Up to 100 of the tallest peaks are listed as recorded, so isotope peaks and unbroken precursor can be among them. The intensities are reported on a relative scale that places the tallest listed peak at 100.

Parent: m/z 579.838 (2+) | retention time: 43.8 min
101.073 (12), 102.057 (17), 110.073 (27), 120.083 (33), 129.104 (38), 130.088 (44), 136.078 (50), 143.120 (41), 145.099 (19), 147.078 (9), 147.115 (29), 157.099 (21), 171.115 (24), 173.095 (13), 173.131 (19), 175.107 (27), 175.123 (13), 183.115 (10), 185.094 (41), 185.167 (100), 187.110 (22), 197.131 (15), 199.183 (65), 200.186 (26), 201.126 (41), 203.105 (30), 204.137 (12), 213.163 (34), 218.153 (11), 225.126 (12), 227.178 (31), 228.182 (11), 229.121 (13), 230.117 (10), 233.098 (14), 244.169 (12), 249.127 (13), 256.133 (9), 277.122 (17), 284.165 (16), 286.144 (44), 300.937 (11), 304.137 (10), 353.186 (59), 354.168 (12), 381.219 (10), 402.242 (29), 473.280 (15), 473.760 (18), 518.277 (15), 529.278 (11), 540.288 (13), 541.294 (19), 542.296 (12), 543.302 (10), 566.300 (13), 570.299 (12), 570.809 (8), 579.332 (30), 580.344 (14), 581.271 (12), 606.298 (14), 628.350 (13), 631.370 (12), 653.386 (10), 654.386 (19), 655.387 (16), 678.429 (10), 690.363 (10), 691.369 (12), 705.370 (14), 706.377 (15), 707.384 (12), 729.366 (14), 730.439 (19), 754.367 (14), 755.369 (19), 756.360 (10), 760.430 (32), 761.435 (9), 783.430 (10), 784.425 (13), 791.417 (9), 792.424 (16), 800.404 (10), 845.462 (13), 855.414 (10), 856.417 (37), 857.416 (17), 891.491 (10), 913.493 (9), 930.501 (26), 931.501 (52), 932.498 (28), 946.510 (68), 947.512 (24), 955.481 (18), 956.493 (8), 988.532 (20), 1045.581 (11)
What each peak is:
y1 +K: 147.115
y2 +A: 218.153
y3 +Y: 381.219
y4 +H: 518.277
y5 +L: 631.370
y6 +V: 730.439
y7 +D: 845.462
y8 +T: 946.510
y8++: 473.760
y9 +V: 1045.581
b2 +LV: 213.163
y1-H2O: 129.104
y1-NH3: 130.088
y2-NH3: 201.126
a2: 185.167
immonium H: 110.073
immonium Y: 136.078
y8 iso1: 947.512
Sequences that fit:
1. LVTDVLHYAK (99%)
Mods: none
Chemical formula: C54H87N13O15
Monoisotopic mass: 1157.6445 Da
Share of listed intensity explained: 27%
Bond coverage: 9 of 9
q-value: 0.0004
Taxon: Carnobacterium maltaromaticum
Order not fixed by the main ion series: none

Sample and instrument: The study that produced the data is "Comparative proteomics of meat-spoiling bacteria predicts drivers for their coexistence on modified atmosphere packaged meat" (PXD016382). Sample details: material: bacterial cells; medium: meat simulation medium; time: exponential growth phase. The protease here was trypsin. The instrument was Q Exactive HF-X, and the fragmentation method was HCD.